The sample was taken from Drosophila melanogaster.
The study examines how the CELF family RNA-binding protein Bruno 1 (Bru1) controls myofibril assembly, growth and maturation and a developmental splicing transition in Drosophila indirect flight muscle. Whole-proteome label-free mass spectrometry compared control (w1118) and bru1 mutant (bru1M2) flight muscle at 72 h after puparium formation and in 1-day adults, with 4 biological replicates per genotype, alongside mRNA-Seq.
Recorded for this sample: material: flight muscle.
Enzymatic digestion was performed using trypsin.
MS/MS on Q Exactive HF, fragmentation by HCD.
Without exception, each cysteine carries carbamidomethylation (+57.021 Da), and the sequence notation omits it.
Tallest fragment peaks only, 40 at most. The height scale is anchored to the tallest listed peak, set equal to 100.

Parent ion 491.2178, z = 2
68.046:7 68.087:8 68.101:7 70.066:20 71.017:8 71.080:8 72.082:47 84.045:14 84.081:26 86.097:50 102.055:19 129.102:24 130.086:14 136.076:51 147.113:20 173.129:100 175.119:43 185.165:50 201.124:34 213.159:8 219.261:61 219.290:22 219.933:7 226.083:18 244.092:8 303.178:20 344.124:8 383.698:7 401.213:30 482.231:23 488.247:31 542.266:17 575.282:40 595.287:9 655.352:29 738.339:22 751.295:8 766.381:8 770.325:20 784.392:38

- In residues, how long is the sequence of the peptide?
  Residue count: 8.

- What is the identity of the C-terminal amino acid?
  Arginine, written R.

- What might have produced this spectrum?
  {"ENYSSPER": 0.99}

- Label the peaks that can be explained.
  * 70.066 = immonium P
* 84.045 = immonium E-H2O
* 102.055 = a1
* 136.076 = immonium Y
* 175.119 = y1
* 226.083 = b2-H2O
* 244.092 = b2
* 401.213 = y3
* 488.247 = y4
* 575.282 = y5
* 738.339 = y6

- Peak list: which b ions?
  b2.

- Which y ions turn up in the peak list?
  y1, y3, y4, y5 and y6.